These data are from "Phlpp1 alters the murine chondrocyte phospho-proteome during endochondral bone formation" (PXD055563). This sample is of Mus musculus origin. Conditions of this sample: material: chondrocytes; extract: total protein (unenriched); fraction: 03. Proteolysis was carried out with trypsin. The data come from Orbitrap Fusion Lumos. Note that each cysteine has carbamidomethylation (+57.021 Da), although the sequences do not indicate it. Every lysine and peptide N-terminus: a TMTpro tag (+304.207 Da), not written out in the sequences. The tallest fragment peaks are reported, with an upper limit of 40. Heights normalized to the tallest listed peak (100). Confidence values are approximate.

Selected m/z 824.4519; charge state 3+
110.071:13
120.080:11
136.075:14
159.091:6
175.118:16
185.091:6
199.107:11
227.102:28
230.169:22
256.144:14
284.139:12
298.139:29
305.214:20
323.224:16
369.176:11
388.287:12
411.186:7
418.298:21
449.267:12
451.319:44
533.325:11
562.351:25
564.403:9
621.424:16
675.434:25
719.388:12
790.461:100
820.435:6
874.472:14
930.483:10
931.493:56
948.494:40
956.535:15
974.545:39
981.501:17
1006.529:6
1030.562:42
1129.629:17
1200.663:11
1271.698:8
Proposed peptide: GSILDPSPEAAVVGGNVLTSQR
Certainty: very high
Formula: C100[13C]7H180N28[15N]2O36
Calculated mass: 2470.3352 Da
Precursor error: -0.5 ppm
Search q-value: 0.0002
Protein: 5-oxoprolinase (Oplah, Q8K010)
Protein's organism: Mus musculus
Neutral mass: 2470.334 Da
Matched peaks:
790.461: b5
931.493: y9
1030.562: y10
974.545: b7
298.139: int. PEA
227.102: int. PE
562.351: b3
675.434: b4
305.214: intact tag
1129.629: y11
175.118: y1
956.535: b7-H2O
874.472: y8
449.267: b2
369.176: int. PEAA
199.107: int. PE-CO
411.186: int. PSPE
185.091: int. PS